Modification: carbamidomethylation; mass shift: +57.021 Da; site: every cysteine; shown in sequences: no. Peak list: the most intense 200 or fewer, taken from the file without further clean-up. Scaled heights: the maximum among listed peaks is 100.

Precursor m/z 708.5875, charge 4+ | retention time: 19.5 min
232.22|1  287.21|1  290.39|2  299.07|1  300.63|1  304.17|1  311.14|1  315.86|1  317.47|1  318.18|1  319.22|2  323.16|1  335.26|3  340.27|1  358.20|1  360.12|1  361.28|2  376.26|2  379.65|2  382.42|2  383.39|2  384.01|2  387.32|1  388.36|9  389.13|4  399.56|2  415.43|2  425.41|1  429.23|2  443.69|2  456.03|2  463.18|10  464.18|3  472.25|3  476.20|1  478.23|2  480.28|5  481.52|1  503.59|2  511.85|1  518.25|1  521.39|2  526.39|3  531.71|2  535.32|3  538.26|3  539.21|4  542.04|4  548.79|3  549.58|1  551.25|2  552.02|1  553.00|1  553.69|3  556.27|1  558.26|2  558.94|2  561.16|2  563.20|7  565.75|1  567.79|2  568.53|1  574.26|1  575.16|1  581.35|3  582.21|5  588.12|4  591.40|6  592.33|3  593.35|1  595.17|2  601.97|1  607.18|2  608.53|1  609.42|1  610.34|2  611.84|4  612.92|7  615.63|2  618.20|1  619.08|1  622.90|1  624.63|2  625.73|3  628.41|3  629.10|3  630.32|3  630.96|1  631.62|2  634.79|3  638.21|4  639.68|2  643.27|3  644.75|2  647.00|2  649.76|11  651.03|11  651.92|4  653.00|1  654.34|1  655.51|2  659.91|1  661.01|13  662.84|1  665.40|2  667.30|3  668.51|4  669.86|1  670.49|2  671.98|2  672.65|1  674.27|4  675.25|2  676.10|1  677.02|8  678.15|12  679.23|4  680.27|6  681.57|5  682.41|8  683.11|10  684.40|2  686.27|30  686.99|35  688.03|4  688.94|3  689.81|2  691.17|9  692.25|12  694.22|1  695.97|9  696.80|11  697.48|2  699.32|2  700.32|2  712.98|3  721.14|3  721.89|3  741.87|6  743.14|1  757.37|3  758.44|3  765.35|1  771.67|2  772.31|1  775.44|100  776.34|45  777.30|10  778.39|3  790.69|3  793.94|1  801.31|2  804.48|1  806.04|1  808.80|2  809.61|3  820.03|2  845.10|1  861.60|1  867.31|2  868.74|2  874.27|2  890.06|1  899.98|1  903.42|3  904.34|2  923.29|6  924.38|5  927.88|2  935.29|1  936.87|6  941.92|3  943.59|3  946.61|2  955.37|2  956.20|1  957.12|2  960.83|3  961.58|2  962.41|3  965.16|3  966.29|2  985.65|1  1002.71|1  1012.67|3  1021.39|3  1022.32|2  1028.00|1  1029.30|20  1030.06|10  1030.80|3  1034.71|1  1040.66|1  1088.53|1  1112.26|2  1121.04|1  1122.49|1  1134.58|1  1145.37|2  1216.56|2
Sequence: GRPQGPSQDSSRHPQAGQGQPSQSGSGR - 99%
PTMs: none; Theoretical neutral mass: 2830.3203 Da; Precursor mass error: +0.2 ppm; Cleavages seen: 8 of 27; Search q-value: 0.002; Protein's organism: Mus musculus; Observed mass: 2830.321 Da
Annotated peaks:
376.26  y4
388.36  y8++
463.18  y5
464.18  y5 13C
678.15  y7
679.23  y7 13C
680.27  b7
686.27  b20+++
695.97  b13++
775.44  y8
776.34  y8 13C
903.42  y9
904.34  y9 13C
923.29  b9
1029.30  b20++

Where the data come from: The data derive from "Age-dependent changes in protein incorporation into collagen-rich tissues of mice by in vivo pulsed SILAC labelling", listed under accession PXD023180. In terms of species, the sample is from Mus musculus. The sample: treatment: pulsed SILAC heavy lysine diet. The protease here was trypsin. Dissociation method: CID. Fragments were measured at unit resolution, so match them within 0.5 m/z.